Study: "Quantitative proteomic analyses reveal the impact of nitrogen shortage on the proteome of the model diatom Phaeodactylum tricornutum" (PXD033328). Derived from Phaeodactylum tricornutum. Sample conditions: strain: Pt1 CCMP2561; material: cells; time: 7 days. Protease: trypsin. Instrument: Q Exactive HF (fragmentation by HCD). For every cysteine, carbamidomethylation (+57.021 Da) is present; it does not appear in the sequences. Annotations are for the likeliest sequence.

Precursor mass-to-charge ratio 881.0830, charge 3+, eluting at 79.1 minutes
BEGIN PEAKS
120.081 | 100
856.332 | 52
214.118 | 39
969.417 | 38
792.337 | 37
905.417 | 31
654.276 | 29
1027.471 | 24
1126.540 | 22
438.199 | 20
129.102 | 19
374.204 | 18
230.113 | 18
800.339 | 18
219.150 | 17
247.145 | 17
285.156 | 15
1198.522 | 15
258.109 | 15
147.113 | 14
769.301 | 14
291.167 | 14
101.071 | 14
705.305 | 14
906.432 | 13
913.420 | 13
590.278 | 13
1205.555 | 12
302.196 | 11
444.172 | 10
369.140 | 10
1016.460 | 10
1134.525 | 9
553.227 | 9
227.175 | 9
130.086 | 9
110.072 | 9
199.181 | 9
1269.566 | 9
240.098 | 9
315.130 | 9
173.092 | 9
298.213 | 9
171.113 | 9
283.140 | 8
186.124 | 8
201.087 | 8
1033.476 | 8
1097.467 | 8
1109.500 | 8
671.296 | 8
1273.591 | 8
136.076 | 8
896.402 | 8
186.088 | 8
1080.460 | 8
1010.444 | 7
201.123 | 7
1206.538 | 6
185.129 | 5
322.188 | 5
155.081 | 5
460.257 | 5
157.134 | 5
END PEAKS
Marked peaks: 120.081: F immonium; 856.332: y8; 214.118: b2; 969.417: y9; 792.337: y8-CH4SO; 905.417: y9-CH4SO; 654.276: y6; 1027.471: b10; 1126.540: b11; 438.199: y4; 129.102: y1-H2O; 374.204: y4-CH4SO; 230.113: int TQ; 800.339: b7; 219.150: int VF-CO; 247.145: int VF; 285.156: b3; 1198.522: y11; 258.109: int EQ; 147.113: y1; 769.301: y7; 291.167: y3; 101.071: Q immonium; 705.305: y7-CH4SO; 913.420: b8; 590.278: y6-CH4SO; 1205.555: y23-H2O^2+; 444.172: int NAEE; 1134.525: y11-CH4SO; 553.227: y5; 130.086: y1-NH3; 1269.566: y12; 240.098: int EQ-H2O; 315.130: int NAE; 173.092: int AT; 171.113: int IG; 186.124: a2; 201.087: int AE; 1033.476: y10-CH4SO; 1097.467: y10; 1109.500: b11-NH3; 671.296: b6; 1273.591: b12; 896.402: b8-NH3; 186.088: int NA; 1080.460: y10-NH3; 1010.444: b10-NH3; 201.123: int LS; 155.081: int AT-H2O
Call: VNAEEQEIGGVFVATQLSDTDM[Oxidation]GSK
ID confidence: 0.99
Could also be: none
Modified residues: oxidation on M22 | Chemical formula: C110H177N29O44S | Theoretical neutral mass: 2640.2225 Da | Precursor error: +1.8 ppm | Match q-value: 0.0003 | Order not shown by the fragments: V1-N2, E4-Q6, G23-S24